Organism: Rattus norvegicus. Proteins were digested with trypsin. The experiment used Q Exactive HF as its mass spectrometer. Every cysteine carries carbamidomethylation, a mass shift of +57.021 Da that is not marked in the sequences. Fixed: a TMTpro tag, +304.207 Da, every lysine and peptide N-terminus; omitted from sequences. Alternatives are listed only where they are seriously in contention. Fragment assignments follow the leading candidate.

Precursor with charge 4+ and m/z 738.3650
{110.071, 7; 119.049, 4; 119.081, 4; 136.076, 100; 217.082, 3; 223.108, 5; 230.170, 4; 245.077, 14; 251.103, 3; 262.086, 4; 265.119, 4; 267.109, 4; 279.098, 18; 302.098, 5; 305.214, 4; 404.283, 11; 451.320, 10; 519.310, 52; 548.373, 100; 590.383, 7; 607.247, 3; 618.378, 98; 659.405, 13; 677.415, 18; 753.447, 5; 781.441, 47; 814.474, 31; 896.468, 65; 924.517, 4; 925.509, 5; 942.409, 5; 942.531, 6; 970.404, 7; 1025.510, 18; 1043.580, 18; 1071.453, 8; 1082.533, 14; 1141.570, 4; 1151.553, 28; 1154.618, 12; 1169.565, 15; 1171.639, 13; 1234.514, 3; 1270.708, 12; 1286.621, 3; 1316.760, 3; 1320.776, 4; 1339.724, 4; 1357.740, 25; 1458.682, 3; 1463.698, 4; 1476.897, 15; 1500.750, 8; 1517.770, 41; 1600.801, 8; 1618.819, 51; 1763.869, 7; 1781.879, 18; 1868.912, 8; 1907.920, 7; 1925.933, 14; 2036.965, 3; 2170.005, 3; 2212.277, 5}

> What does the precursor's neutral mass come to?
It is 2949.431 Da, since (m/z − 1.00728) × 4 gives that value.

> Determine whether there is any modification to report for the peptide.
No modification to report.

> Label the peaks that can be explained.
110.071 imm H | 136.076 imm Y | 217.082 internal-DE-28 | 223.108 internal-SY-28 | 245.077 internal-DE | 251.103 internal-SY | 262.086 internal-TC | 265.119 internal-YT | 267.109 internal-HE | 279.098 internal-YD | 302.098 internal-DEG | 305.214 tag ion | 404.283 b1 | 451.320 y1 | 519.310 b2 | 548.373 y2 | 590.383 a3 | 618.378 b3 | 659.405 y3-18 | 677.415 y3 | 753.447 a4 | 781.441 b4 | 814.474 y4 | 896.468 b5 | 924.517 y5-18 | 925.509 y5-17 | 942.531 y5 | 1025.510 b6 | 1043.580 y6 | 1082.533 b7 | 1141.570 a8 | 1151.553 b8-18 | 1154.618 y7-17 | 1169.565 b8 | 1171.639 y7 | 1270.708 y8 | 1339.724 y9-18 | 1357.740 y9 | 1500.750 y10-17 | 1517.770 y10 | 1600.801 y11-18 | 1618.819 y11 | 1763.869 y12-18 | 1781.879 y12 | 1868.912 y13 | 1907.920 y14-18 | 1925.933 y14 | 2036.965 y15-18 | 2170.005 y16

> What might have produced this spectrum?
VDVYDEGSYTCSVQTQHEPK - 99%

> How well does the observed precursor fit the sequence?
The expected m/z is 738.3651, making the error -0.1 ppm.